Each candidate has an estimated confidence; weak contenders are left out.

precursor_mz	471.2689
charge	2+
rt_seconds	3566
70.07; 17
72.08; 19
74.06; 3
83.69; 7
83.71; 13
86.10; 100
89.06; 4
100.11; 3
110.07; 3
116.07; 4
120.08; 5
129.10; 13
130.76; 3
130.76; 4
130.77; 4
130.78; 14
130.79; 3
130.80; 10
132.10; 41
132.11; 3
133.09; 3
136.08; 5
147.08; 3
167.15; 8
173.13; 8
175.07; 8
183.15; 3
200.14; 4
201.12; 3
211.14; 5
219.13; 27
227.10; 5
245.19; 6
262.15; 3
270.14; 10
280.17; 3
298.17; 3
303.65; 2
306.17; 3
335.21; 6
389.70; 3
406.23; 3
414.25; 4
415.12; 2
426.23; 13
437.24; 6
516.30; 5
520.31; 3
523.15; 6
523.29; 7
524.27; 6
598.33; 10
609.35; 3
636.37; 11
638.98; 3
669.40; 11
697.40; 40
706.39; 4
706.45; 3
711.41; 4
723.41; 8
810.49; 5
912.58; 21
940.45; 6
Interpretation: KAPEPLSSL
Confidence in the match: secure
Runners-up: none found
Modifications: none | Molecular formula: C42H72N10O14 | Mass error: +0.3 ppm | Explained intensity: 49% | Bond coverage: 6 of 8 | Source protein: CCR4-NOT transcription complex subunit 3 (CNOT3, O75175) | Residues: 535-543 | Organism: Homo sapiens | Precursor neutral mass: 940.523 Da
Assigned peaks: 132.10 y_1 | 219.13 y_2 | 306.17 y_3 | 516.30 y_5 | 200.14 b_2 | 426.23 b_4 | 523.29 b_5 | 262.15 b_5++ | 636.37 b_6 | 723.41 b_7 | 201.12 y_2-H2O | 280.17 b_3-NH3 | 147.08 internal SS-CO | 175.07 internal SS | 183.15 internal PL-CO | 211.14 internal PL | 227.10 internal PE | 298.17 internal PLS | 437.24 internal PEPL | 524.27 internal PEPLS | 70.07 imm(P) | 86.10 imm(L/I)

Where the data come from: The biological material was derived from Homo sapiens. Conditions of this sample: material: lung tumor tissue; clinical group: non-small cell lung carcinoma; extract: MHC class I immunoprecipitation (W6/32), eluted peptides. Measurement was carried out with no protease digestion. The data come from orbitrap.